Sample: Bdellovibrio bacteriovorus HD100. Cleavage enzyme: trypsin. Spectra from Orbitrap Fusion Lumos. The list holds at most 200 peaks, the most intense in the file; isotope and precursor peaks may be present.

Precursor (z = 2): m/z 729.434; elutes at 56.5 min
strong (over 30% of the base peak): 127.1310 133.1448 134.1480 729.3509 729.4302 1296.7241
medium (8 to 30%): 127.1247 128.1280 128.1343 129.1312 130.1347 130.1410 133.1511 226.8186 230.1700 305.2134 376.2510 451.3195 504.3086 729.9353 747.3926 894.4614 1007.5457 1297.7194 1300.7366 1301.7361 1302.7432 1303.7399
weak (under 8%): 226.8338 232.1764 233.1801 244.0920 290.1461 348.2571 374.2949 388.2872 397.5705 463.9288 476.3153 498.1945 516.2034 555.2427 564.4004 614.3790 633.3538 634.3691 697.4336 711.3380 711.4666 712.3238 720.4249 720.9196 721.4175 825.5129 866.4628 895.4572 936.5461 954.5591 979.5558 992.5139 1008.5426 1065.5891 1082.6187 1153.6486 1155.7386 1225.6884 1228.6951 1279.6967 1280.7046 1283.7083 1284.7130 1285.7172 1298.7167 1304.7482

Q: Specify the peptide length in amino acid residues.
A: A total of 7 residues.

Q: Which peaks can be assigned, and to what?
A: 451.3195 y1 +K(tmtpro), 564.4004 y2 +I, 711.4666 y3 +F, 825.5129 y4 +N, 954.5591 y5 +E, 1082.6187 y6 +Q, 376.2510 b1 +(tmtpro)-A, 504.3086 b2 +Q, 633.3538 b3 +E, 747.3926 b4 +N, 894.4614 b5 +F, 1007.5457 b6 +I, 936.5461 y5-H2O, 1065.5891 y6-NH3, 348.2571 a1, 476.3153 a2, 866.4628 a5, 979.5558 a6, 720.4249 p-H2O^2, 720.9196 p-NH3^2, 729.4302 p^2, 244.0920 int EN, 305.2134 cleaved tag, 127.1247 reporter, 127.1310 reporter, 128.1280 reporter, 128.1343 reporter, 129.1312 reporter, 130.1347 reporter, 130.1410 reporter, 133.1448 reporter, 133.1511 reporter, 134.1480 reporter, 721.4175 p-NH3^2+i, 729.9353 p^2+i, 895.4572 b5+i, 1008.5426 b6+i

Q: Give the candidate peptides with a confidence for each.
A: (tmtpro)-AQENFIK(tmtpro) 99%

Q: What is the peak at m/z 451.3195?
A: m/z 451.3195 corresponds to y1, i.e. the last residue (K), charge 1+.